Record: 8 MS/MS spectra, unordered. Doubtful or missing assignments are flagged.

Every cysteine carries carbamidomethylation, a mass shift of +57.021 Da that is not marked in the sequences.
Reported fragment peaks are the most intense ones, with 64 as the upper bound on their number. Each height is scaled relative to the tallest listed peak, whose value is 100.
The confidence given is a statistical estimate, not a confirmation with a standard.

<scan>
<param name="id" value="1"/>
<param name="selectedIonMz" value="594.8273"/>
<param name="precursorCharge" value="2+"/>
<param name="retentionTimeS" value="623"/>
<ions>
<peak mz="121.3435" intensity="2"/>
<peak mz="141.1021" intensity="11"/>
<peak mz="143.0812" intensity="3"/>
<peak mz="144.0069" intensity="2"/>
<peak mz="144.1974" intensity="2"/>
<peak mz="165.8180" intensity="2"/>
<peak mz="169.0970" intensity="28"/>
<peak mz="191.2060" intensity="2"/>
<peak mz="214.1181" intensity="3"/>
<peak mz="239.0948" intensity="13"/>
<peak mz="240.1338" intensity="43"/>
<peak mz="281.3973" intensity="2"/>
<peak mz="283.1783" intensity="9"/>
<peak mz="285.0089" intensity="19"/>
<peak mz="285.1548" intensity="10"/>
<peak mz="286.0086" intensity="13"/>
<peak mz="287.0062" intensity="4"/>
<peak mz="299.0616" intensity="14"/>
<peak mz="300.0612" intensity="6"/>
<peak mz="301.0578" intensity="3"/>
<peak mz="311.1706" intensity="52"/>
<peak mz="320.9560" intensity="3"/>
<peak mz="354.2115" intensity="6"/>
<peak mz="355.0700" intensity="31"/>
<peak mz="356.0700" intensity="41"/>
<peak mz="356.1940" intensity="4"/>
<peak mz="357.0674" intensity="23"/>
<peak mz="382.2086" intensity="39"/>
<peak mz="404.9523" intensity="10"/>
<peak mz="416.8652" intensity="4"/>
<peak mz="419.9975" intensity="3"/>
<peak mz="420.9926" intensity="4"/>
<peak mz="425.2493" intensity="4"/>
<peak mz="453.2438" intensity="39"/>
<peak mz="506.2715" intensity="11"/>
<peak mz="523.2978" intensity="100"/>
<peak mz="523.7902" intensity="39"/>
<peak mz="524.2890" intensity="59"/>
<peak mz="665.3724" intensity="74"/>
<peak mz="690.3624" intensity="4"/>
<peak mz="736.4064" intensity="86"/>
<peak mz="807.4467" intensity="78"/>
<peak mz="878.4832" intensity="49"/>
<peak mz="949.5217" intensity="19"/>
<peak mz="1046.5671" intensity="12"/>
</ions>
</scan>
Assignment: [+43.0058]-PVAAAAAAPAPAPA 0.75
Precursor neutral mass: 1187.640 Da
Matched peaks: b2 240.1338, a3 283.1783, b3 311.1706, b4 382.2086, b5 453.2438, b6-H2O 506.2715, y6 523.2978, b6 524.2890, y8 665.3724, y9 736.4064, y10 807.4467, y11 878.4832, y12 949.5217

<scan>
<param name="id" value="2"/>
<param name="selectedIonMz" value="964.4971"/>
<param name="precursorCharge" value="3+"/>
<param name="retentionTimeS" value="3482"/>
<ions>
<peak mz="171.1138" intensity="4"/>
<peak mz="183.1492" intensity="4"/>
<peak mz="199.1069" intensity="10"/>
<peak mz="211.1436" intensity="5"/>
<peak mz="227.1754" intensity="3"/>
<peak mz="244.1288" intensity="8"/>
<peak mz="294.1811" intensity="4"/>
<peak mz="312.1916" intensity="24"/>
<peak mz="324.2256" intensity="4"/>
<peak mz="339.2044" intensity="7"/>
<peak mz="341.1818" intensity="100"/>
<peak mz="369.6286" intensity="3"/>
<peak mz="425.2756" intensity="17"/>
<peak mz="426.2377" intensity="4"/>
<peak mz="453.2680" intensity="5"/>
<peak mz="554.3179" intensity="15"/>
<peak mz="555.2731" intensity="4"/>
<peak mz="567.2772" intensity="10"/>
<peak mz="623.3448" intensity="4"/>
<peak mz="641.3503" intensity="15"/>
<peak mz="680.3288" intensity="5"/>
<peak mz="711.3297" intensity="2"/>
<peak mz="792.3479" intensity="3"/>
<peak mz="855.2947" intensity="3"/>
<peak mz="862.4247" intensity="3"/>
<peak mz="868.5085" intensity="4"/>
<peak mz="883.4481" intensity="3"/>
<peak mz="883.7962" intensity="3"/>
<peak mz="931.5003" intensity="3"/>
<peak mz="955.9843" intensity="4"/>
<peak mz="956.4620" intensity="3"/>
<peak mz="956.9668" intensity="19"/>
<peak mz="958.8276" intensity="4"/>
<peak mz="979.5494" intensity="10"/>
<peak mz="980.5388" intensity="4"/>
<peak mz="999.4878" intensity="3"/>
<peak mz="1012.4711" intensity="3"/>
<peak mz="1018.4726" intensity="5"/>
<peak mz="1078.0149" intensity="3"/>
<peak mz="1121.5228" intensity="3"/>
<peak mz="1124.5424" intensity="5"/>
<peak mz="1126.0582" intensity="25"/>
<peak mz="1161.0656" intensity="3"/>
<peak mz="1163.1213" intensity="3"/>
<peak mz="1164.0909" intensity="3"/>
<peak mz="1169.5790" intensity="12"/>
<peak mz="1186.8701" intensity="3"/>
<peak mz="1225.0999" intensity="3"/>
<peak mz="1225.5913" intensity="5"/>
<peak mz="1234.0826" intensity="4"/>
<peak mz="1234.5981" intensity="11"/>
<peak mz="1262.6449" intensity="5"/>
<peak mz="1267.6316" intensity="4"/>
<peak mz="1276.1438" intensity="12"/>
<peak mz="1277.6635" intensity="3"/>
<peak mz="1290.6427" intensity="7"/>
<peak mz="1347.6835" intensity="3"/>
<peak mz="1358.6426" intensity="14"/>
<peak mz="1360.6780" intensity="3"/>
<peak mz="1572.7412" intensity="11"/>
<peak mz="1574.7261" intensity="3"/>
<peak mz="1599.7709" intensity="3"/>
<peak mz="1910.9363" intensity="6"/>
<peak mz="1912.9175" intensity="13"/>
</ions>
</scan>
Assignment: TPILESPLQPSELQPHYVASHPEPPAG 0.90
Theoretical neutral mass: 2890.4501 Da; Backbone bonds with an ion: 11 of 26; Organism: Homo sapiens; Precursor neutral mass: 2890.469 Da
Matched peaks: a2 171.1138, PI-CO internal 183.1492, b2 199.1069, PI internal 211.1436, IL internal 227.1754, y3 244.1288, b3-H2O 294.1811, b3 312.1916, PIL internal 324.2256, PLQ internal 339.2044, y4 341.1818, b4 425.2756, SPLQ internal 426.2377, PILE internal 453.2680, b5 554.3179, PSELQ internal 555.2731, y6 567.2772, b6-H2O 623.3448, b6 641.3503, y18^2 956.9668, b9 979.5494, y19-NH3^2 1012.4711, y11 1124.5424, y21^2 1126.0582, y22-NH3^2 1161.0656, y22^2 1169.5790, y23-H2O^2 1225.0999, y23-NH3^2 1225.5913, b23-NH3^2 1267.6316, b23^2 1276.1438, y24^2 1290.6427, y13 1358.6426, y18 1912.9175

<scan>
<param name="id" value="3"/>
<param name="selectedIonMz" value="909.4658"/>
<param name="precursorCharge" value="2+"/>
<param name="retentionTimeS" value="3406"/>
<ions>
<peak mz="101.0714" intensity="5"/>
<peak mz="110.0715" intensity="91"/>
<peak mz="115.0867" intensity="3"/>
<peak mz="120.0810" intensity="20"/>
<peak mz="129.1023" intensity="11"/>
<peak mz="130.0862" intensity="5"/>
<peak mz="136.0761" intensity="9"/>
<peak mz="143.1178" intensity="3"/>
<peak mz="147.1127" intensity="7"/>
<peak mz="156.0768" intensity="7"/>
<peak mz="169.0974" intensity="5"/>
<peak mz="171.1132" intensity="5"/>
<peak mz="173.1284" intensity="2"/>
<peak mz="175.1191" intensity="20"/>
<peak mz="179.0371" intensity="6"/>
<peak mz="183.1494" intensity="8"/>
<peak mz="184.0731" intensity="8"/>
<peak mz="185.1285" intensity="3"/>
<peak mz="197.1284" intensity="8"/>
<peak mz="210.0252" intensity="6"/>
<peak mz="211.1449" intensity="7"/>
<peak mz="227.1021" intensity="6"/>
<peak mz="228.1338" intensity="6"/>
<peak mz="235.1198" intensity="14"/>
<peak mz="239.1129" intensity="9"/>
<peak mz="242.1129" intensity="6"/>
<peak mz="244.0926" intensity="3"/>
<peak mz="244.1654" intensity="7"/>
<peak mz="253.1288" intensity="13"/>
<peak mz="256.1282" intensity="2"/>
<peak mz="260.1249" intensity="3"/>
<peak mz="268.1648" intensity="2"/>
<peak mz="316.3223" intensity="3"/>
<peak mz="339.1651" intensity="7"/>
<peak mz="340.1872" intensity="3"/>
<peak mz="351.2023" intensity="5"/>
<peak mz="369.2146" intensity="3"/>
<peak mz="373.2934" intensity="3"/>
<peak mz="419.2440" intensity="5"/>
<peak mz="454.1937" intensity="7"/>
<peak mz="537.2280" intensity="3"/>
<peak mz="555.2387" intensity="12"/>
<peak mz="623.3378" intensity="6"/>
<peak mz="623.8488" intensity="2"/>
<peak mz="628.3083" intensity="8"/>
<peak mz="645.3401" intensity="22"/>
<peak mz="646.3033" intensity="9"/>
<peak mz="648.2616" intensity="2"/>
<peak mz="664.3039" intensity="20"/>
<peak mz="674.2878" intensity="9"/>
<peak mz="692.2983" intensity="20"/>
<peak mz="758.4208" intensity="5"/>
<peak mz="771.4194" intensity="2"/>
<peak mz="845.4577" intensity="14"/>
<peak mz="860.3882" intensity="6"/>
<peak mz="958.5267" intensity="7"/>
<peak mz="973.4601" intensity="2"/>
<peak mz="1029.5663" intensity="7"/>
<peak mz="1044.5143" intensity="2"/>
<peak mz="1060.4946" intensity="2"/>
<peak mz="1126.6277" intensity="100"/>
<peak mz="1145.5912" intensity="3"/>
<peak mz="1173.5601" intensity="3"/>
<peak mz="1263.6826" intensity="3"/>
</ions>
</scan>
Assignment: [-17.0265]-QLNDTHPALSIPELMR 0.99
Theoretical neutral mass: 1816.9142 Da; Backbone bonds with an ion: 11 of 15; Organism: Homo sapiens; Precursor neutral mass: 1816.917 Da
Matched peaks: immonium Q 101.0714, immonium H 110.0715, PA internal 169.0974, y1 175.1191, IP-CO internal 183.1494, AL internal 185.1285, a2 197.1284, IP internal 211.1449, PE internal 227.1021, LN internal 228.1338, HP internal 235.1198, TH internal 239.1129, b3 339.1651, IPE internal 340.1872, PALS internal 369.2146, y3 419.2440, b4 454.1937, b5-H2O 537.2280, b5 555.2387, y11-H2O^2 623.3378, y5-NH3 628.3083, y5 645.3401, a6 664.3039, b6-H2O 674.2878, b6 692.2983, y6 758.4208, y7 845.4577, b8 860.3882, y8 958.5267, b9 973.4601, y9 1029.5663, b10 1060.4946, y10 1126.6277, y11 1263.6826

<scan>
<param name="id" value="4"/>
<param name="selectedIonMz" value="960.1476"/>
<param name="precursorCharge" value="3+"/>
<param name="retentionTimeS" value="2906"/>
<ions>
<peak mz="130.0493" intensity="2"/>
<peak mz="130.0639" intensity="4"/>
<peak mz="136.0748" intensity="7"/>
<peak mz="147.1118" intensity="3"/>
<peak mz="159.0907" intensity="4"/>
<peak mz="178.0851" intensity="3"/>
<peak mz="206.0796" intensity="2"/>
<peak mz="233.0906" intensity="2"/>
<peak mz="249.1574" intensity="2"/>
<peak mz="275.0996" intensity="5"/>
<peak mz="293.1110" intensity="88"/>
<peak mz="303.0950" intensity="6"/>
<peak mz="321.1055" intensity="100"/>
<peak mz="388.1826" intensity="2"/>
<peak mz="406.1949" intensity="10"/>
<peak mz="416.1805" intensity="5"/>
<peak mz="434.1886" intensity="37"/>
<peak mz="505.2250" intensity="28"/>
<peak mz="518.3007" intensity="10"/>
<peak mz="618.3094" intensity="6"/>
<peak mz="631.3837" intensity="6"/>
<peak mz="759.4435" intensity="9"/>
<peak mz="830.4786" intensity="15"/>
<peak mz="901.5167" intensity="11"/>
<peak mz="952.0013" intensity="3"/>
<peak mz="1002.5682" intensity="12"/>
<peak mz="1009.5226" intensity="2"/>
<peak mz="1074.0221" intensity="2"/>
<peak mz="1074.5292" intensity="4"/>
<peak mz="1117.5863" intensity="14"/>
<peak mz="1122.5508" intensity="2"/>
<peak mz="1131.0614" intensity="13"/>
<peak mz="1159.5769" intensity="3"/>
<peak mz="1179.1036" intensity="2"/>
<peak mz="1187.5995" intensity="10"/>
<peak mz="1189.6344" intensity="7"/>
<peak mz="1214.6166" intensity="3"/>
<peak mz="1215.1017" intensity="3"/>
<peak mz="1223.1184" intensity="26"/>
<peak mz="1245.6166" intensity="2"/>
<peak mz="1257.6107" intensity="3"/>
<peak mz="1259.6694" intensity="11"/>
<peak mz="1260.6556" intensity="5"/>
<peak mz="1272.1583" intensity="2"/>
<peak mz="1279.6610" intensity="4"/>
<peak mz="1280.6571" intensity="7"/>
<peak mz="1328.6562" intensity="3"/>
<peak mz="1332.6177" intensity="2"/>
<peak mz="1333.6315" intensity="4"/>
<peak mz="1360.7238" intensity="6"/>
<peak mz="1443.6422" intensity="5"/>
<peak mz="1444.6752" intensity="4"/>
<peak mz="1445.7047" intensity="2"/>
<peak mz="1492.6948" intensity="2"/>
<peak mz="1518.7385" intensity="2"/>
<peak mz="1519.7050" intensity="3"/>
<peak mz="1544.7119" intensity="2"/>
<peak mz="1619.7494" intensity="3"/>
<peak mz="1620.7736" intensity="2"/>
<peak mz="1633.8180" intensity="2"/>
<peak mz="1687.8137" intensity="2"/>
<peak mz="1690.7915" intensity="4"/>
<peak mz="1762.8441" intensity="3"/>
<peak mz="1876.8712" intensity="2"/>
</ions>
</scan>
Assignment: [+42.0106]-DYIALNEDLRSWTAADTAAQISQRK 0.99
Theoretical neutral mass: 2877.4257 Da; Backbone bonds with an ion: 18 of 24; Precursor neutral mass: 2877.421 Da
Matched peaks: a1 130.0493, immonium Y 136.0748, y1 147.1118, immonium W 159.0907, a2 293.1110, b2-H2O 303.0950, b2 321.1055, a3 406.1949, b3-H2O 416.1805, b3 434.1886, b4 505.2250, y4 518.3007, b5 618.3094, y5 631.3837, y6 759.4435, y7 830.4786, y8 901.5167, y17^2 952.0013, y9 1002.5682, y18^2 1009.5226, y10 1117.5863, y20-NH3^2 1122.5508, y20^2 1131.0614, y21^2 1187.5995, y22-NH3^2 1214.6166, y22^2 1223.1184, b10 1245.6166, y12 1259.6694, y23^2 1279.6610, y13 1360.7238, b13 1619.7494, y15 1633.8180, b14 1690.7915, b16 1876.8712

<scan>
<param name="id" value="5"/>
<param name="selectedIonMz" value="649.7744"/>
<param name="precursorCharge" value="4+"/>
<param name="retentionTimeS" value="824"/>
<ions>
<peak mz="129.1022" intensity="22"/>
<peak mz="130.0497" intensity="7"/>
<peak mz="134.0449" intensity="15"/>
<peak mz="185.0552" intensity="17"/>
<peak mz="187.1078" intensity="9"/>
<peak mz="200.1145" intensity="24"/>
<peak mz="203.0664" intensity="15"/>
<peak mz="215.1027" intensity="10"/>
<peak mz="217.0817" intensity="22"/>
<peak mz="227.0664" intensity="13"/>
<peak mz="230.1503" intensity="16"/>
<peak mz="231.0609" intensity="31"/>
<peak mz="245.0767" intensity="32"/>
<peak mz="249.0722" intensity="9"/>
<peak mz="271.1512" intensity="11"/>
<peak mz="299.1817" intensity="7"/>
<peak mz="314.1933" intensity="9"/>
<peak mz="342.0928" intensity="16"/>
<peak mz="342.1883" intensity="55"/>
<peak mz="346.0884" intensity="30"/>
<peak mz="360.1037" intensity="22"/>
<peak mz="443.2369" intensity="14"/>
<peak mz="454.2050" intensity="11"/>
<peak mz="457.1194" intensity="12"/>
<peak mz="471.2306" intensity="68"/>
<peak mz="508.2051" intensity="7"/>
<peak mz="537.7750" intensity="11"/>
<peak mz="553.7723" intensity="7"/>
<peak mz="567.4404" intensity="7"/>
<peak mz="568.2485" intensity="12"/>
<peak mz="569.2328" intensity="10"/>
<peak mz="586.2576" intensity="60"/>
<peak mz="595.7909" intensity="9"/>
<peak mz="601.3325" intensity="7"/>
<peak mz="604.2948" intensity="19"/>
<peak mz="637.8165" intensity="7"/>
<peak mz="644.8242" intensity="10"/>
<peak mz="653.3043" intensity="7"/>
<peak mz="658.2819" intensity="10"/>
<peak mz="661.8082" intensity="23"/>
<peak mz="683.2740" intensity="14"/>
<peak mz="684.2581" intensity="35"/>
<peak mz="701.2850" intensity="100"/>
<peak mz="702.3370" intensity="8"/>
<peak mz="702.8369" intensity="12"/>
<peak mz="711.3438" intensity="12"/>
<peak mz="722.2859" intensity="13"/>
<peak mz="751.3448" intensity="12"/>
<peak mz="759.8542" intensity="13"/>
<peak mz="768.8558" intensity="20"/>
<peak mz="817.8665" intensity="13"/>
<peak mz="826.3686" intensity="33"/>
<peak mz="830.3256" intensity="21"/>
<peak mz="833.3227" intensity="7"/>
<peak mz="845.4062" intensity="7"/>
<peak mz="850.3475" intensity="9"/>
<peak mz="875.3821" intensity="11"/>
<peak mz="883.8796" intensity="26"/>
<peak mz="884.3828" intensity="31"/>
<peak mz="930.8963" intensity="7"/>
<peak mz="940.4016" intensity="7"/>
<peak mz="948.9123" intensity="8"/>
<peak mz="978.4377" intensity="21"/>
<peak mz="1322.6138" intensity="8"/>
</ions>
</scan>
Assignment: [+43.0058]-RAAEDDEDDDVDTKKQKTDEDD 0.99
Theoretical neutral mass: 2595.0692 Da; Backbone bonds with an ion: 18 of 21; Organism: Homo sapiens; Precursor neutral mass: 2595.068 Da
Matched peaks: y1 134.0449, DV-CO internal 187.1078, b1 200.1145, DV internal 215.1027, DT internal 217.0817, ED-H2O internal 227.0664, TK internal 230.1503, y2-H2O 231.0609, ED internal 245.0767, y2 249.0722, b2 271.1512, a3 314.1933, b3 342.1883, DDD internal 346.0884, y3-H2O 360.1037, a4 443.2369, b4-NH3 454.2050, b4 471.2306, y9^2 553.7723, b5-H2O 568.2485, b5-NH3 569.2328, b5 586.2576, y10^2 604.2948, y11^2 661.8082, b6-H2O 683.2740, b6-NH3 684.2581, b6 701.2850, y12-H2O^2 702.3370, y12-NH3^2 702.8369, y12^2 711.3438, y6 722.2859, y13-H2O^2 759.8542, y13^2 768.8558, y14^2 826.3686, b7 830.3256, y7-NH3 833.3227, y7 850.3475, y15^2 883.8796, y15^2 isotope 884.3828, y8 978.4377, y11 1322.6138

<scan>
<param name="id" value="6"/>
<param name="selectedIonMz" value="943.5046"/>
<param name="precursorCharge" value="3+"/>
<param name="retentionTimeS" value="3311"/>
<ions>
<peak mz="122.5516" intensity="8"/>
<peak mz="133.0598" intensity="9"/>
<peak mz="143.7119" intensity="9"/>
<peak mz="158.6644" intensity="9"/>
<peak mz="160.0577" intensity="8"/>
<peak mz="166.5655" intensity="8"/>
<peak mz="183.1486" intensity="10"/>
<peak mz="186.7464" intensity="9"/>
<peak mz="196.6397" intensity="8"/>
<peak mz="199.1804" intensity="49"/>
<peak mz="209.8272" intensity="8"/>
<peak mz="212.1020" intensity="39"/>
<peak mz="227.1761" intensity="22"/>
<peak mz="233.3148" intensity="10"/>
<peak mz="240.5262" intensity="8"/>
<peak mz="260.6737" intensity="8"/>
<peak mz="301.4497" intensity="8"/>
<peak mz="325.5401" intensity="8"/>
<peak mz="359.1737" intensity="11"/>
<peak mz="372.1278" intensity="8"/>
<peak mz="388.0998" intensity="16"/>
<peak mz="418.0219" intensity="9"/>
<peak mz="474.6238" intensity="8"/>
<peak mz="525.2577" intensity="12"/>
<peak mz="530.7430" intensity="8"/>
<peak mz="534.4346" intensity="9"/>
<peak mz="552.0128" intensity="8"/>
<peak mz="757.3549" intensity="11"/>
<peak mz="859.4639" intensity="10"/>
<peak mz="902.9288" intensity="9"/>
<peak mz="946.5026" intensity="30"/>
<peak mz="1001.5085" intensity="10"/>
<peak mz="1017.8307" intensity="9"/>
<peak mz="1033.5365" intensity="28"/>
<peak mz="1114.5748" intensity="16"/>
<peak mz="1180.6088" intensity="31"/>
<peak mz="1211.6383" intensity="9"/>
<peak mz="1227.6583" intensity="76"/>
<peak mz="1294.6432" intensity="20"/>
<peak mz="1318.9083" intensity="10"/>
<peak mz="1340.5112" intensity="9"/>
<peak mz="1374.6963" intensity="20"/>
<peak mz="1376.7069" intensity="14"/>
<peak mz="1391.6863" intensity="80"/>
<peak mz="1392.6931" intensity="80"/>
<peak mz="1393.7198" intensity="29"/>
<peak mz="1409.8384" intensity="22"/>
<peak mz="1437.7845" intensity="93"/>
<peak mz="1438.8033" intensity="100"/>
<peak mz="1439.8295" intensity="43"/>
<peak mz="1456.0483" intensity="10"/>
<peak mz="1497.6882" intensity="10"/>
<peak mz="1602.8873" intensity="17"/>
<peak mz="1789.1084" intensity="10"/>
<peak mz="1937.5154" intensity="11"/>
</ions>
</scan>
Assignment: LLEGEESRISLPLPNFSSLNLRETN 0.90
Theoretical neutral mass: 2827.4716 Da; Backbone bonds with an ion: 10 of 24; Organism: Homo sapiens; Precursor neutral mass: 2827.492 Da
Matched peaks: y1 133.0598, a2 199.1804, PN internal 212.1020, b2 227.1761, PNF internal 359.1737, y7 859.4639, y8 946.5026, y9 1033.5365, b10 1114.5748, y10 1180.6088, b11 1227.6583, y11 1294.6432, y12 1391.6863, y12 isotope 1392.6931, b13 1437.7845

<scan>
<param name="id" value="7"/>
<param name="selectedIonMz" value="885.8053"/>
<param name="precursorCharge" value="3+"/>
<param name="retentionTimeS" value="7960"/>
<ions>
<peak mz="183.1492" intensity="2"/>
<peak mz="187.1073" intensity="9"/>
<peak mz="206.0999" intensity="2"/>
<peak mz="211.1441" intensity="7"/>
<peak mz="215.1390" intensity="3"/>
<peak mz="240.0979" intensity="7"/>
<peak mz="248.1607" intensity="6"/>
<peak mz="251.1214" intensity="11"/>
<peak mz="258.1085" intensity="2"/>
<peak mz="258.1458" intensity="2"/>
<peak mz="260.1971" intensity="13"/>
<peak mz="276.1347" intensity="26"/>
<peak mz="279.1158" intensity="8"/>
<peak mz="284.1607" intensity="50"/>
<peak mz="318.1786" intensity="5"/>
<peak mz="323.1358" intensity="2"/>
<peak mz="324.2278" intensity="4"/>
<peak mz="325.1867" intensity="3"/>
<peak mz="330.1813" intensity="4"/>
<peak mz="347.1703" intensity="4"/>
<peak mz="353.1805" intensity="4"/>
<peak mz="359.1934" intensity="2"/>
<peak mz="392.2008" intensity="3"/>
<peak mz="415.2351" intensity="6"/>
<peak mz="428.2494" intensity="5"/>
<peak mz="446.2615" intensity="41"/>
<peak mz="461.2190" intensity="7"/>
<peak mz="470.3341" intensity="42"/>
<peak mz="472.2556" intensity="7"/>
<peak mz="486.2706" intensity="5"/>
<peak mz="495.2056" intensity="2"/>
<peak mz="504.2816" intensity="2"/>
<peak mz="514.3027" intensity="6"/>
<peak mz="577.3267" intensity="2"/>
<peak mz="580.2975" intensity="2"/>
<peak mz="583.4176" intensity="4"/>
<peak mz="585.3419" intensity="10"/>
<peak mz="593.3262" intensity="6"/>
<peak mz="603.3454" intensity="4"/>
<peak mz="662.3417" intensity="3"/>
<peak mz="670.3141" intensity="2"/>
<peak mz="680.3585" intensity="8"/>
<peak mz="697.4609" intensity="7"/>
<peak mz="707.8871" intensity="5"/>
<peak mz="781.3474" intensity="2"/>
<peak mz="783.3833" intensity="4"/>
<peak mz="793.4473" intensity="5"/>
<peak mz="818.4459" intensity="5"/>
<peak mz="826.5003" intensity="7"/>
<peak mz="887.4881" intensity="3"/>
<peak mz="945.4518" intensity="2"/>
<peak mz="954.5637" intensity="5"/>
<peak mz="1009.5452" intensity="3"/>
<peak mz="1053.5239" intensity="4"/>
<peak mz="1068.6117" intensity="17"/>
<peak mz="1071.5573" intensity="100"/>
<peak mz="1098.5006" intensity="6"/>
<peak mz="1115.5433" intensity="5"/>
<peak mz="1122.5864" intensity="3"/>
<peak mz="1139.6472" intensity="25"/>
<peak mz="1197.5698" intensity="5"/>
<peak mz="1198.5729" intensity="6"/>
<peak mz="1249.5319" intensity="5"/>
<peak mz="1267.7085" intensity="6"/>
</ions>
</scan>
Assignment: [+43.0058]-SRIAGLCNRAVFQANQENLPILK 0.90
Theoretical neutral mass: 2654.4075 Da; Backbone bonds with an ion: 11 of 22; Organism: Homo sapiens; Precursor neutral mass: 2654.394 Da
Matched peaks: LP-CO internal 183.1492, LP internal 211.1441, QE-H2O internal 240.0979, QE internal 258.1085, y2 260.1971, FQ internal 276.1347, AVF internal 318.1786, LPI internal 324.2278, NLP internal 325.1867, FQA internal 347.1703, b7-H2O^2 392.2008, y4 470.3341, y5 583.4176, y6 697.4609, y12^2 707.8871, b7-H2O 783.3833, y7 826.5003, y8 954.5637, b9-H2O 1053.5239, y9 1068.6117, b9 1071.5573, y10 1139.6472, y11 1267.7085

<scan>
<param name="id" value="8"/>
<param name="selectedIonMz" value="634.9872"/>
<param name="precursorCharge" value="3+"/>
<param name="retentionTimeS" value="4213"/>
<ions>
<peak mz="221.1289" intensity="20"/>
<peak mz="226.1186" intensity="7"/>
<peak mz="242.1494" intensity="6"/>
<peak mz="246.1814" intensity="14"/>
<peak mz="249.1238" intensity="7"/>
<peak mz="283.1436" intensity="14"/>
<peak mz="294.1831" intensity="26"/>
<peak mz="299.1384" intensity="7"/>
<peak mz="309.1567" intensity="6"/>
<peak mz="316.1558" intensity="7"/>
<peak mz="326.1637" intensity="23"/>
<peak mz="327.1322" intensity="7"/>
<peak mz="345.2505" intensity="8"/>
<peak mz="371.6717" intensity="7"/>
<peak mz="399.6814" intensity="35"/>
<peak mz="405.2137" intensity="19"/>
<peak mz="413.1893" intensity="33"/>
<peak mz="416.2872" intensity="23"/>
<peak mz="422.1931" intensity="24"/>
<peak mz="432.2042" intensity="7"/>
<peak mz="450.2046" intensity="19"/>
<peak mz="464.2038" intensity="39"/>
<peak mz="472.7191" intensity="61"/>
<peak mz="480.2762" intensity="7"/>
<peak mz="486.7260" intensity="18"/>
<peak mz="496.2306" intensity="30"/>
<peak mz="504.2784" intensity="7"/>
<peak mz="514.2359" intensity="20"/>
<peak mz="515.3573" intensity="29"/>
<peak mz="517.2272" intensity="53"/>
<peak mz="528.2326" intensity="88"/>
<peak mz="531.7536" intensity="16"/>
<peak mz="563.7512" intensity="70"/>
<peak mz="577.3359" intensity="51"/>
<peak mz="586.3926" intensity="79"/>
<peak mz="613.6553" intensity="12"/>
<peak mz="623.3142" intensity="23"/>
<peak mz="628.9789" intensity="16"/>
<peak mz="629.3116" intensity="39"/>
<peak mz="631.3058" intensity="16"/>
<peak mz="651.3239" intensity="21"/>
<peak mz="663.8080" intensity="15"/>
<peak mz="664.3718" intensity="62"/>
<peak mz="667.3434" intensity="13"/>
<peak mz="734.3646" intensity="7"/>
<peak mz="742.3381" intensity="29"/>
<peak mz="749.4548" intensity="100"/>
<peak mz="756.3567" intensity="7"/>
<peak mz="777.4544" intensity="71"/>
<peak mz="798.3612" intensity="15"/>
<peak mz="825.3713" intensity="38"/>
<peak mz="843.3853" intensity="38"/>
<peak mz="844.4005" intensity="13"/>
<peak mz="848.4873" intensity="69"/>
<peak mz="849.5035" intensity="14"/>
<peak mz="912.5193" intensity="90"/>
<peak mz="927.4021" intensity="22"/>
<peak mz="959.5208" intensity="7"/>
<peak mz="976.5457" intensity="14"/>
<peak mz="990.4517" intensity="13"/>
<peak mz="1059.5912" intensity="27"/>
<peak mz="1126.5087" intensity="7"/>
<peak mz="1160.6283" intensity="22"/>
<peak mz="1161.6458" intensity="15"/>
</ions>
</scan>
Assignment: GSKEDPQTFYYAVAVVK at M+1 0.90
Theoretical neutral mass: 1900.9571 Da; Backbone bonds with an ion: 10 of 16; Organism: Homo sapiens; Precursor neutral mass: 1901.940 Da (M+1 peak)
Matched peaks: AVA internal 242.1494, y2 246.1814, y3 345.2505, b7^2 371.6717, YAVA internal 405.2137, b8-H2O^2 413.1893, y4 416.2872, b8^2 422.1931, b9-H2O^2 486.7260, y5 515.3573, b5 517.2272, y6 586.3926, precursor-NH3^3 628.9789, precursor-NH3^3 isotope 629.3116, b7 742.3381, y7 749.4548, b8-H2O 825.3713, b8 843.3853, y8 912.5193, b9 990.4517, y9 1059.5912, y10 1160.6283
Further peaks fit a co-eluting peptide: HRLEDM[+15.9949]EQALSPSVFK [z=3] - y2 294.1831, y5 577.3359, b5 651.3239, y6 664.3718, y7 777.4544, b6 798.3612, y8 848.4873, b7 927.4021, y9 976.5457

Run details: The sample was obtained from Homo sapiens. Ion dissociation was performed by HCD.